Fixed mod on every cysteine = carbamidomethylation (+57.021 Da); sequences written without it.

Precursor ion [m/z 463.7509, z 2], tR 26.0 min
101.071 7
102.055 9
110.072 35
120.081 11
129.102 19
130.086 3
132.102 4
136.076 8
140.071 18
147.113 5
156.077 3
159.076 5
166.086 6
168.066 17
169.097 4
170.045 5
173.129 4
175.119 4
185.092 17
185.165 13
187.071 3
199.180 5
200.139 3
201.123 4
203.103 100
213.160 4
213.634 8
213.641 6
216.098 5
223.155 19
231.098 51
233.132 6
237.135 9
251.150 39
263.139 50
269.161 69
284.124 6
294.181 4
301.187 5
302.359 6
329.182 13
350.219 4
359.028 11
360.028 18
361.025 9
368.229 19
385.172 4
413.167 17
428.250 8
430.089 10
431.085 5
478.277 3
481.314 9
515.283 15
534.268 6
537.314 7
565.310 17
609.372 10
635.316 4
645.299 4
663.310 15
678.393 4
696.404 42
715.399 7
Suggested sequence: TESGAIVHL (99%)
Mods: none; Molecular formula: C40H67N11O14; Calculated monoisotopic mass: 925.4869 Da; Bonds covered: 6 of 8; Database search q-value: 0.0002; Measured neutral mass: 925.487 Da
Marked peaks:
m/z 102.055: imm E
m/z 110.072: imm H
m/z 132.102: y1
m/z 185.165: int(IV-CO)
m/z 203.103: a2
m/z 213.160: int(IV)
m/z 216.098: int(SGA)
m/z 231.098: b2
m/z 237.135: int(VH)
m/z 251.150: y2-H2O
m/z 269.161: y2
m/z 329.182: int(SGAI)
m/z 350.219: y3-H2O
m/z 368.229: y3
m/z 481.314: y4
m/z 609.372: y6
m/z 678.393: y7-H2O
m/z 696.404: y7

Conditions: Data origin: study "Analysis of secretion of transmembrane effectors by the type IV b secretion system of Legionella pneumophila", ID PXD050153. Source species: Legionella pneumophila. Digest: trypsin. Instrument = Q Exactive; fragmentation = HCD.